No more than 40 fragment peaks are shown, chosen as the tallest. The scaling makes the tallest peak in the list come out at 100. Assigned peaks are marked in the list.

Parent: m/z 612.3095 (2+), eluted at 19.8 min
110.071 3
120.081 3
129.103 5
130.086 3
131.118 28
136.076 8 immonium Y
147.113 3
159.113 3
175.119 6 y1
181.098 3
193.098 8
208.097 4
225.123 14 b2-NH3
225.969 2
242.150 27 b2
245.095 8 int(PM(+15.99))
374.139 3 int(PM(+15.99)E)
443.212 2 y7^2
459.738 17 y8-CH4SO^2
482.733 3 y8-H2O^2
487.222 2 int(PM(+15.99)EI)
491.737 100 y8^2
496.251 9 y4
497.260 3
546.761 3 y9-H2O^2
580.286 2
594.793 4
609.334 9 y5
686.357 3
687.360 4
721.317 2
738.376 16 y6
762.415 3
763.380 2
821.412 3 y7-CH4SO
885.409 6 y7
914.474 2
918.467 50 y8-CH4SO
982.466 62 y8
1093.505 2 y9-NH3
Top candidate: LQPM(+15.99)EISAYR (prob. 99%)
Elemental formula: C53H86N14O17S
Intensity explained: 80%
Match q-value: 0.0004
Stretches of unproven order: L1-Q2, S7-Y9

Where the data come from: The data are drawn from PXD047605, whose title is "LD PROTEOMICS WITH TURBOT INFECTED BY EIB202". Organism(s): Scophthalmus maximus. Turbot were injected intraperitoneally with PBS, live Edwardsiella piscicida EIB202, or inactivated EIB202 to test how immune stimulation changes the liver lipid droplet proteome. Liver lipid droplets were isolated 48 hours after injection and analysed by label-free quantitative proteomics. Peptides were generated by digestion with trypsin. The spectra come from Q Exactive HF, and fragmentation was by HCD.